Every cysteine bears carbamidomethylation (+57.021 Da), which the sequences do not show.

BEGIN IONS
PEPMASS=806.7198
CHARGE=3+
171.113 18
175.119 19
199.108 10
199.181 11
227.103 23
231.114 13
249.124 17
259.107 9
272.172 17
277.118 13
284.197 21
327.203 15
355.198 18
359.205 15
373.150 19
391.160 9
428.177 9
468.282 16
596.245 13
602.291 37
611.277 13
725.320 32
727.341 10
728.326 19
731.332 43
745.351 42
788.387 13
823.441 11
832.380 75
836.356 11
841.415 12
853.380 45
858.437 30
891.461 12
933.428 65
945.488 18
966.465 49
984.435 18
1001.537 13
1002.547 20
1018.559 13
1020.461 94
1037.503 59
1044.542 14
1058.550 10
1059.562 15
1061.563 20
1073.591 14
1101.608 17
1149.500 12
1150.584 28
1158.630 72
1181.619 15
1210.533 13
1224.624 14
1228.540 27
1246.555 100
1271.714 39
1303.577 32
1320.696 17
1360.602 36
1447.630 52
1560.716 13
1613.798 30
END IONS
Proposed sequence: EFNPSGIILSGGPESTTEENSPR
Confidence: confident
Mods: none | Theoretical neutral mass: 2417.1347 Da | Mass error: +1.2 ppm | Share of listed intensity explained: 58% | Cleavages seen: 17 of 22 | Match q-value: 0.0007
Fragment annotation: 175.119: y1 | 272.172: y2 | 359.205: y3 | 602.291: y5 | 731.332: y6 | 832.380: y7 | 933.428: y8 | 1020.461: y9 | 1149.500: y10 | 1246.555: y11 | 1303.577: y12 | 1360.602: y13 | 1447.630: y14 | 1560.716: y15 | 277.118: b2 | 391.160: b3 | 745.351: b7 | 858.437: b8 | 1058.550: b10 | 1228.540: y11-H2O | 259.107: b2-H2O | 373.150: b3-H2O | 727.341: b7-H2O | 728.326: b7-NH3 | 841.415: b8-NH3 | 249.124: a2 | 171.113: GI internal | 199.108: PE-CO internal | 227.103: PE internal | 284.197: GII internal | 355.198: PSGI internal | 428.177: ENSP internal | 468.282: PSGII internal

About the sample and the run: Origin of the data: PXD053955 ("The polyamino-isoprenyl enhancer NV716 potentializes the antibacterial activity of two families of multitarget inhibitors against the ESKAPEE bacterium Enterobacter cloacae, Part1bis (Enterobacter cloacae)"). The specimen is from Enterobacter cloacae. Recorded for this sample: strain: ATCC 23355; material: cell lysate; extract: streptavidin enrichment of click-labelled proteins. The digest was prepared with trypsin. The instrument was Q Exactive Plus. Where isotope peaks gave a fragment's charge, it was converted to its singly charged m/z.